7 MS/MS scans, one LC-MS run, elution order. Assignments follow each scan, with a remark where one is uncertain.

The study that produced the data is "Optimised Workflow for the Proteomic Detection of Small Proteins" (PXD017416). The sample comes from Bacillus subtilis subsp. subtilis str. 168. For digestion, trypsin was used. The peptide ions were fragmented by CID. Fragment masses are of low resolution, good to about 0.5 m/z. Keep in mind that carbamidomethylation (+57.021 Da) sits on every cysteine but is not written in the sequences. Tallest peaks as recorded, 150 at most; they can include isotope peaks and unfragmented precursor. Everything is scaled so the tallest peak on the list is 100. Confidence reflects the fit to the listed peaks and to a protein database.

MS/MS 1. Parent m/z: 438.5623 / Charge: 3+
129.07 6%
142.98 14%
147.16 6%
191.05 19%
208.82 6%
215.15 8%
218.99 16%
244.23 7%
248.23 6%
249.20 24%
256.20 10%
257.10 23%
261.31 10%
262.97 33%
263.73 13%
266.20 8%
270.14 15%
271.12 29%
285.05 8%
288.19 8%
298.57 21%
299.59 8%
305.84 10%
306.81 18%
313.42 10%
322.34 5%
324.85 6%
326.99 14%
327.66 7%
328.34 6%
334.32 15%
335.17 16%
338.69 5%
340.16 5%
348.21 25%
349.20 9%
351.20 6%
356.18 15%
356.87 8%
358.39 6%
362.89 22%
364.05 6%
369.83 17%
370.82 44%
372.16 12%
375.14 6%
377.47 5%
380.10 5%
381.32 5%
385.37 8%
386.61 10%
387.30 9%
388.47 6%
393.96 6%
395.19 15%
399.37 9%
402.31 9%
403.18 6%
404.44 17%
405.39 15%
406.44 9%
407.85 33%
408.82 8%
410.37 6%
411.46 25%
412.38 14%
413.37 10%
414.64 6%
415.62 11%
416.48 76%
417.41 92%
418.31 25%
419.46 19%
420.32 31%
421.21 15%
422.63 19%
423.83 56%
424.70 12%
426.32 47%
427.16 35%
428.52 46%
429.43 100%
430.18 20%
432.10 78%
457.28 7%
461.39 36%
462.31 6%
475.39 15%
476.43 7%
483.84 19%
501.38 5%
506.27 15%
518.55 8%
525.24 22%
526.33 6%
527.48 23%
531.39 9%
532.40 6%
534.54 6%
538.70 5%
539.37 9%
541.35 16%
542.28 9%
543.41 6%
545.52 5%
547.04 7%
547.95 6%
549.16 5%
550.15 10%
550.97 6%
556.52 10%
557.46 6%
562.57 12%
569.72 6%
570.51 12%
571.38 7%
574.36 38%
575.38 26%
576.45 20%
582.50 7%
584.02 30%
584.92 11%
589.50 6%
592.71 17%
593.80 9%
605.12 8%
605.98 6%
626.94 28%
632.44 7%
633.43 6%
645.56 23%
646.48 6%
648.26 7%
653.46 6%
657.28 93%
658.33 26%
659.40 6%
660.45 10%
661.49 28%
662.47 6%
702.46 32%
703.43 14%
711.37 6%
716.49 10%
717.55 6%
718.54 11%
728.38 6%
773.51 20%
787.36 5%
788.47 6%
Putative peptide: (+43.01)-RM(+15.99)GHAGAIISGGK, 50%
Observed mass: 1312.665 Da
Peak identities: 147.16: y1, 261.31: y3, 335.17: b6++, 348.21: y4, 370.82: b7++, 461.39: y5, 462.31: y5 M+1, 483.84: b9++, 527.48: b10++, 541.35: b4, 574.36: y6, 645.56: y7, 646.48: y7 M+1, 702.46: y8, 703.43: y8 M+1, 773.51: y9

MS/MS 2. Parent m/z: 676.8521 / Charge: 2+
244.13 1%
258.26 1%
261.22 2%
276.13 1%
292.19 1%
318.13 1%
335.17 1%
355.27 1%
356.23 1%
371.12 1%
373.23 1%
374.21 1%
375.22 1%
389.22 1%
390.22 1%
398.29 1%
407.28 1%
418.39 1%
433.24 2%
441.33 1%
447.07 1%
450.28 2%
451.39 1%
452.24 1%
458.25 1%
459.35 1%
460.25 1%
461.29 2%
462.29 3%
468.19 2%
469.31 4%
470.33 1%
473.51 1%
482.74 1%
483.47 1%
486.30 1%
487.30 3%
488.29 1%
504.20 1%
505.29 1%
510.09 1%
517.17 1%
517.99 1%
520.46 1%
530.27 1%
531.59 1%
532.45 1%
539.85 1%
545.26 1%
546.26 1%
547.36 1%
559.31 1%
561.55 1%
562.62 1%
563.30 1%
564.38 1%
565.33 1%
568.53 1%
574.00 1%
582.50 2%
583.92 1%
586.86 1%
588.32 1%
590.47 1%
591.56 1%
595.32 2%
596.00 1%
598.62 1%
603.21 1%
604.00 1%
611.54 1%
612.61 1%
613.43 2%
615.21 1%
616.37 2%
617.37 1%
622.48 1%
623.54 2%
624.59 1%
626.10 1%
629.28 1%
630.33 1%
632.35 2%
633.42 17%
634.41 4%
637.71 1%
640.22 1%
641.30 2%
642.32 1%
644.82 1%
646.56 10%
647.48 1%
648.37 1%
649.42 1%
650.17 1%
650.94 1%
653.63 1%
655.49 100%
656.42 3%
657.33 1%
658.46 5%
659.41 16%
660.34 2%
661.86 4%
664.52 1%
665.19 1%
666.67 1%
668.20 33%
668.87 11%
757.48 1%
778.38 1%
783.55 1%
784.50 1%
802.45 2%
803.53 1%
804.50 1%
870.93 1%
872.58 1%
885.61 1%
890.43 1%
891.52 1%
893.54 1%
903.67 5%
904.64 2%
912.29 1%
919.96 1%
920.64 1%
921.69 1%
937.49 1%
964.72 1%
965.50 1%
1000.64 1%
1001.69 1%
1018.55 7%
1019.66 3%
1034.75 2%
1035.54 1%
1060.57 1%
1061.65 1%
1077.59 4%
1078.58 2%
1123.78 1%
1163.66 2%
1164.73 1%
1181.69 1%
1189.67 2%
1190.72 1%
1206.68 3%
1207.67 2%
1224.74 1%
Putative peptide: (+43.01)-YKDTWRALEK, 55%; alternatively YK(+43.01)DTWRALEK, 35%
Protein: Glyoxal reductase (yvgN, O32210)
Observed mass: 1351.690 Da
Peak identities (best match): 450.28: b3, 616.37: y5, 617.37: y5 M+1, 668.20: precursor-H2O++, 903.67: y7, 904.64: y7 M+1, 1018.55: y8, 1019.66: y8 M+1, 1077.59: b8, 1078.58: b8 M+1, 1206.68: b9, 1207.67: b9 M+1

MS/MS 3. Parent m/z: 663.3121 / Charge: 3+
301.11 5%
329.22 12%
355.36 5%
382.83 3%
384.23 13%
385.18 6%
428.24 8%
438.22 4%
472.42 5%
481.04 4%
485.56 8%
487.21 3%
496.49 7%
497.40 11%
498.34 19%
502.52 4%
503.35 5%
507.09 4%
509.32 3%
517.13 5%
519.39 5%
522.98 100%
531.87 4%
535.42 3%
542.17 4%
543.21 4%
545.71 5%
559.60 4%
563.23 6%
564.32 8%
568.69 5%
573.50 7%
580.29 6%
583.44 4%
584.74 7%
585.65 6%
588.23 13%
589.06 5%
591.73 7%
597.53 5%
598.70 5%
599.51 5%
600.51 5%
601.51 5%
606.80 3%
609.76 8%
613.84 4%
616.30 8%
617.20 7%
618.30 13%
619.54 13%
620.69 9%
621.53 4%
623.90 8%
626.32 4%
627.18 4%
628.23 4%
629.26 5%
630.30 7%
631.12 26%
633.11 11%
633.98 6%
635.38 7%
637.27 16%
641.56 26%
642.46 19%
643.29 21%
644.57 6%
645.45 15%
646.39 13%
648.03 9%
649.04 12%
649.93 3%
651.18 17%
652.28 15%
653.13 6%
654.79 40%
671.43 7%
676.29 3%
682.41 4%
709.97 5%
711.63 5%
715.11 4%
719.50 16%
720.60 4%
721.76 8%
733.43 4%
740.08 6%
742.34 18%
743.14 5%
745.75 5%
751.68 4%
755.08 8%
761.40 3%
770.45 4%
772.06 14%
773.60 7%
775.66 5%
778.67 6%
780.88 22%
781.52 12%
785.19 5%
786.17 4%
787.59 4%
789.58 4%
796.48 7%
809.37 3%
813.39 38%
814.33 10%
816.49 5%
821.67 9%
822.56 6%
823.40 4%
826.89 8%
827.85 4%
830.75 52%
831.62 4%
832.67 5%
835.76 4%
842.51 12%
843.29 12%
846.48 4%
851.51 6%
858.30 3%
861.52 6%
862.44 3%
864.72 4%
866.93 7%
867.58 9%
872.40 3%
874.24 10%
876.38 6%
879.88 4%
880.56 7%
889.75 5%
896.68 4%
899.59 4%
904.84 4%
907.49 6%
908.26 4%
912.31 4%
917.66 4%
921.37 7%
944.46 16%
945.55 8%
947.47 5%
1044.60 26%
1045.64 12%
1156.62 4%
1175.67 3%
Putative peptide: (+43.01)-GEVVNEAAMPDLTDDQLK, 85%
Calculated mass: 1986.9204 Da
Protein: Pyruvate dehydrogenase E1 component subunit alpha (pdhA, P21881)
Observed mass: 1986.914 Da
Peak identities: 329.22: b3, 428.24: b4, 503.35: y4, 522.98: y9++, 588.23: y10++, 618.30: y5, 643.29: a6, 719.50: y6, 720.60: y6 M+1, 742.34: b7, 772.06: y14-H2O++, 780.88: y14++, 813.39: b8, 814.33: b8 M+1, 830.75: y15++, 944.46: b9 or y17++, 947.47: y8, 1044.60: y9, 1045.64: y9 M+1, 1156.62: b11, 1175.67: y10

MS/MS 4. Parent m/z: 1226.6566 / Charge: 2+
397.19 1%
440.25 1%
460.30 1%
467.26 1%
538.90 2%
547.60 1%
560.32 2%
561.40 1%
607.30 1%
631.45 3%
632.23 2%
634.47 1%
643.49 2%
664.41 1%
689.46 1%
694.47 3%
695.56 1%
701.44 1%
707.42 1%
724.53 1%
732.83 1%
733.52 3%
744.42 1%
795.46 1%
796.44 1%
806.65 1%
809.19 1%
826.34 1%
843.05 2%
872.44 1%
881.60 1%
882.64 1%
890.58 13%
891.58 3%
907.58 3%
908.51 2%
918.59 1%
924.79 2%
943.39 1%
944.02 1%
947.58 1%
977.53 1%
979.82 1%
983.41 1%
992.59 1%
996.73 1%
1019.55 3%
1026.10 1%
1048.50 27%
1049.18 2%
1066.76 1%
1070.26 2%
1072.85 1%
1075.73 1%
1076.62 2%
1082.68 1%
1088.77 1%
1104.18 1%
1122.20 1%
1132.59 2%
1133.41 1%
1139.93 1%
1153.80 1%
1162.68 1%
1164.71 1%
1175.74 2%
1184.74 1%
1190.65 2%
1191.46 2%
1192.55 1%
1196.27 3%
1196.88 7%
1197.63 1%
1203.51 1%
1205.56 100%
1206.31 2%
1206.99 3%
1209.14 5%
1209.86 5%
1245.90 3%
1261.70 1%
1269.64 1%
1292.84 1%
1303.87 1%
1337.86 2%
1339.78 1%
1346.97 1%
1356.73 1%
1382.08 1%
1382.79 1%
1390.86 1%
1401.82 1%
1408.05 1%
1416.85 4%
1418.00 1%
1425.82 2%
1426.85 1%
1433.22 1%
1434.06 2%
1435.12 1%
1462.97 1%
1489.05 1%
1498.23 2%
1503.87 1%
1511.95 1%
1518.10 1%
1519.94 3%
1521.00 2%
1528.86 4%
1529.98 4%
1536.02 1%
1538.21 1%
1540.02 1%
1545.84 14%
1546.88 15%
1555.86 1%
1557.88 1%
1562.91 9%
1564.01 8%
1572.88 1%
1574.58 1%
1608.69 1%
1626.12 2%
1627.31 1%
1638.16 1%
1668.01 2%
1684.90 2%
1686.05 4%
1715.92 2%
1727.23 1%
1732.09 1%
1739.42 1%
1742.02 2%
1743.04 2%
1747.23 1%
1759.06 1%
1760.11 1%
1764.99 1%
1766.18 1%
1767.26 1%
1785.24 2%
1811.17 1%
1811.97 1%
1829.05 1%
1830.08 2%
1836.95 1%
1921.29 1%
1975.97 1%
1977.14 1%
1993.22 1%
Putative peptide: (+43.01)-GQEPITVRPGELLEPVSFEAIK, 40%
Observed mass: 2451.299 Da
Peak identities: 694.47: y6, 695.56: y6 M+1, 890.58: y8, 891.58: y8 M+1, 907.58: b8-NH3, 1019.55: y9, 1048.50: y19++, 1245.90: y11, 1416.85: b13-NH3, 1418.00: b13-NH3 M+1, 1528.86: y14, 1545.84: b14-NH3, 1546.88: b14-NH3 M+1, 1562.91: b14, 1564.01: b14 M+1, 1742.02: b16-NH3, 1743.04: b16-NH3 M+1

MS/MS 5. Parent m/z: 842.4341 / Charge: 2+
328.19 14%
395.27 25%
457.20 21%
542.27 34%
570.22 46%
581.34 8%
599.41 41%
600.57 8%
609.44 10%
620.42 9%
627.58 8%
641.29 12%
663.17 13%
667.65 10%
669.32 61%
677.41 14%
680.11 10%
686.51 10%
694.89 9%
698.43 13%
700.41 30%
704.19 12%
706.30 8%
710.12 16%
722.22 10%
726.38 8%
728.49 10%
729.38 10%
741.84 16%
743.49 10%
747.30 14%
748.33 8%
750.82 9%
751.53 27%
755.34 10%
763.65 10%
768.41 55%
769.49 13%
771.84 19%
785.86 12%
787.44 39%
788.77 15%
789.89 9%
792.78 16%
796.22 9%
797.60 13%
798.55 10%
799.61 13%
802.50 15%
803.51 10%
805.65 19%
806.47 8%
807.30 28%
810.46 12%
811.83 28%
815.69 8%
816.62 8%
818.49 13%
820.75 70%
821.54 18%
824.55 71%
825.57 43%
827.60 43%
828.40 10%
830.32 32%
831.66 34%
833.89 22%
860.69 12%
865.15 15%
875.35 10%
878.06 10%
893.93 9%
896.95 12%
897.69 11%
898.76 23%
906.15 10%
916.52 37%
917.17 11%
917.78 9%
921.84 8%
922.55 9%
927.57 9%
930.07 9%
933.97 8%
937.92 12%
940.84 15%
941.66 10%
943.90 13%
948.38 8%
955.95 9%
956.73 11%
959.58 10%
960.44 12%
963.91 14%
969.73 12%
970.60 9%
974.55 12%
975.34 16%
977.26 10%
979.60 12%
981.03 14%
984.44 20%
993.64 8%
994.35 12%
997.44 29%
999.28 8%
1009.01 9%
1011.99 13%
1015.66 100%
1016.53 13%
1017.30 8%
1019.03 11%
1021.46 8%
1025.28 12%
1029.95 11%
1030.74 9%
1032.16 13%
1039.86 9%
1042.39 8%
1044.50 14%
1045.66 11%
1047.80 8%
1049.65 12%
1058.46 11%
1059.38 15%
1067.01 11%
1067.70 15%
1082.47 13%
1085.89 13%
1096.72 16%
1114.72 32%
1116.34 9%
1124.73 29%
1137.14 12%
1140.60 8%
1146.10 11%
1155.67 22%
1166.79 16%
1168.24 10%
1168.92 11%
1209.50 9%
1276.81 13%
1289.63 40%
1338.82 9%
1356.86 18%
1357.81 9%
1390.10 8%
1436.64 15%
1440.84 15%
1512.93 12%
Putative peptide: (+43.01)-QGVEIVVESTGFFTK, 90%
Calculated mass: 1682.8516 Da
Protein: Glyceraldehyde-3-phosphate dehydrogenase 1 (gapA, P09124)
Observed mass: 1682.854 Da
Peak identities: 328.19: b3, 395.27: y3, 457.20: b4, 542.27: y4, 570.22: b5, 599.41: y5, 600.57: y5 M+1, 669.32: b6, 700.41: y6, 768.41: b7, 769.49: b7 M+1, 787.44: y7, 916.52: y8, 984.44: b9, 1015.66: y9, 1016.53: y9 M+1, 1114.72: y10, 1289.63: b12, 1356.86: y12, 1357.81: y12 M+1, 1436.64: b13, 1512.93: y14

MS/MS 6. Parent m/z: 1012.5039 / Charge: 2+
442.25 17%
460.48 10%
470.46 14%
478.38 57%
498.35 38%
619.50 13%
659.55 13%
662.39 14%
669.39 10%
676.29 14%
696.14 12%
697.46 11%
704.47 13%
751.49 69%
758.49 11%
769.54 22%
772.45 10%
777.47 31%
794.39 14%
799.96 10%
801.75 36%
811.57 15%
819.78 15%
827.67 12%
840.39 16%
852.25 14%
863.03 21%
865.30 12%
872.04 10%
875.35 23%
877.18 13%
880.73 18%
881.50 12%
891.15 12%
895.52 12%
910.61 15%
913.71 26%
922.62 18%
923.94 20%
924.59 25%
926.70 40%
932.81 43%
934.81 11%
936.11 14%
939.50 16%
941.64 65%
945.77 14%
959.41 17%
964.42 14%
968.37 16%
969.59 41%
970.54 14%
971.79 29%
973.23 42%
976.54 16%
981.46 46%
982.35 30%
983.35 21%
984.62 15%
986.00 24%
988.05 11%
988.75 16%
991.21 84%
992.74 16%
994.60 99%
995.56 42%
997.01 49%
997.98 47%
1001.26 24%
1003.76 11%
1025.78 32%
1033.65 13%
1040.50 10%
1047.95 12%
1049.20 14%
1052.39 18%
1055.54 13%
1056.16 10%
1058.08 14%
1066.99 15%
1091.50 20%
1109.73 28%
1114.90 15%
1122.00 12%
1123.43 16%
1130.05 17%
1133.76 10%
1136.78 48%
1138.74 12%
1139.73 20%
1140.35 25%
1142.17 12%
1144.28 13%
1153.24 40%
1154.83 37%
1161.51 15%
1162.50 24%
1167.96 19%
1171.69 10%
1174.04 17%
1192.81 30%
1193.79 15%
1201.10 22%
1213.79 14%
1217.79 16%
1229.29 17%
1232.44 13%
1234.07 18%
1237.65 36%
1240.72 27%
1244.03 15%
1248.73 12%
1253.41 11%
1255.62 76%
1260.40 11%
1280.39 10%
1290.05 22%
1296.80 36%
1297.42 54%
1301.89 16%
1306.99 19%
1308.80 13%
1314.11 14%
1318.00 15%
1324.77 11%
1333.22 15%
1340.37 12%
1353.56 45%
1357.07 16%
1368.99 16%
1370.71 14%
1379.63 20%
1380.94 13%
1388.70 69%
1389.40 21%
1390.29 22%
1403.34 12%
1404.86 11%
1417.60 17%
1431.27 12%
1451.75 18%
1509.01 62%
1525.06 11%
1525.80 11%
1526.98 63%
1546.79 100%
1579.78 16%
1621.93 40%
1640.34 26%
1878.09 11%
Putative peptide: (+43.01)-VNQIGTLTETFDAIEMAK, 85%
Calculated mass: 2022.9932 Da
Protein: Enolase (eno, P37869)
Observed mass: 2022.993 Da
Peak identities: 470.46: a4, 478.38: y4, 498.35: b4, 662.39: y6, 751.49: b7-H2O, 769.54: b7, 777.47: y7, 924.59: y8, 941.64: y17++, 1003.76: precursor-H2O++, 1025.78: y9, 1154.83: y10, 1255.62: y11, 1526.98: y14, 1546.79: b14, 1878.09: b17

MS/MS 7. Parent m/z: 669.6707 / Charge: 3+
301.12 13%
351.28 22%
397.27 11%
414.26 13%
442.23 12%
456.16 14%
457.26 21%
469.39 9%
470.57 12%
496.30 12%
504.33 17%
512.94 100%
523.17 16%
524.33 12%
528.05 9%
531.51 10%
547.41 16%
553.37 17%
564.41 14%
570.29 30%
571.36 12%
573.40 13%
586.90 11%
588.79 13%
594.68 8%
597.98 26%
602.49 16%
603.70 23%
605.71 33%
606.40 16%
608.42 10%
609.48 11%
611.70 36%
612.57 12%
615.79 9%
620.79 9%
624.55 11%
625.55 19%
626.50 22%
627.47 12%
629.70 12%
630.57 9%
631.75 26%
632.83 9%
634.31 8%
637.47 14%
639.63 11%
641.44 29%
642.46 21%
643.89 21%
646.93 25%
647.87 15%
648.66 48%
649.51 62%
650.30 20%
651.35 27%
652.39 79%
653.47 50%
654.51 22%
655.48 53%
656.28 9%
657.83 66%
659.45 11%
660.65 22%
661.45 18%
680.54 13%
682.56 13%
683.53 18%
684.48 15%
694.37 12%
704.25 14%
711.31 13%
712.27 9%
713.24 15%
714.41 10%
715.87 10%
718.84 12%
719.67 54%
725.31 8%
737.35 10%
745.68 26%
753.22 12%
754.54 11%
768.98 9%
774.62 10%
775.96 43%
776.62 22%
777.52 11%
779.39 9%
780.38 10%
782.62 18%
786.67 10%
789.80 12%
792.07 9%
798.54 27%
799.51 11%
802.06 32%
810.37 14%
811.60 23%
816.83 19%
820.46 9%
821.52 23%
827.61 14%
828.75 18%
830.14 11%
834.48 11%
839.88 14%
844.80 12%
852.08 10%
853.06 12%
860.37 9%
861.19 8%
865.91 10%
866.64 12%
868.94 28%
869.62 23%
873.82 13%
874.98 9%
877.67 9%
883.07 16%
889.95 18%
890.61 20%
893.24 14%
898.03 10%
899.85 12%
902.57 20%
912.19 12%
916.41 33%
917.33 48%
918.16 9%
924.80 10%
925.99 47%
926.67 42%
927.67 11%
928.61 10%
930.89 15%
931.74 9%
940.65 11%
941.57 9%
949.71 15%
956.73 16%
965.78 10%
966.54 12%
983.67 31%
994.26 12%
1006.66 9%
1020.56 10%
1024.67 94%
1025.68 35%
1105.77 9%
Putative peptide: (+43.01)-LNGELINWPESFNVFGK, 80%
Observed mass: 2005.990 Da
Peak identities: 351.28: y3, 457.26: b4, 512.94: y9++, 564.41: y5, 605.71: b10++, 683.53: b6, 719.67: y12++, 775.96: y13++, 798.54: y7, 799.51: y7 M+1, 925.99: y16++, 983.67: b8, 1024.67: y9, 1025.68: y9 M+1